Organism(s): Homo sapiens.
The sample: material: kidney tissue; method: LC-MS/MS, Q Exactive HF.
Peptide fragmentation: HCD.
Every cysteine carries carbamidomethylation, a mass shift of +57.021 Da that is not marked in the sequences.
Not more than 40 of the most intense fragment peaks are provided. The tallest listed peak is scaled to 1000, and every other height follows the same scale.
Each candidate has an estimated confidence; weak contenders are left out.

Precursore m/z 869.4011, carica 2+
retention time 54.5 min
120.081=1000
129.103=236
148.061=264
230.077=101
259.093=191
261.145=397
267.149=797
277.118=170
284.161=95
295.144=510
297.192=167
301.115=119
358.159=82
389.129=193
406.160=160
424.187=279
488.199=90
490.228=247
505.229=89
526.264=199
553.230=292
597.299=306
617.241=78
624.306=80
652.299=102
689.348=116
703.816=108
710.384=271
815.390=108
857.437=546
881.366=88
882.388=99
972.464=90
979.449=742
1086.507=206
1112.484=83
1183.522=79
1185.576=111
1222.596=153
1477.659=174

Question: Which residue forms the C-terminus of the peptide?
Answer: Glutamate, E.

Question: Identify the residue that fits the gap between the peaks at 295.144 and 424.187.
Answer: The step is 129.043; glutamate (E) has residue mass 129.043 and matches it.

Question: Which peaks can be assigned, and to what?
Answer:
  120.081 Imm-F
  148.061 y1
  230.077 internal-ND
  259.093 internal-EE
  261.145 y2
  267.149 a2
  277.118 internal-FE
  295.144 b2
  297.192 internal-PAK
  301.115 internal-NDA
  358.159 internal-EEV
  406.160 internal-FEE
  424.187 b3
  505.229 internal-FEEV
  526.264 internal-PAKND
  553.230 b4
  597.299 internal-PAKNDA
  624.306 a5
  652.299 b5
  689.348 y6
  703.816 b12(2+)
  857.437 y8
  881.366 b7
  972.464 y9
  1086.507 y10
  1185.576 y11
  1477.659 b13

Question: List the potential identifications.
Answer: FFEEVNDPAKNDALE
Est. probability: 99%
Runners-up: n/a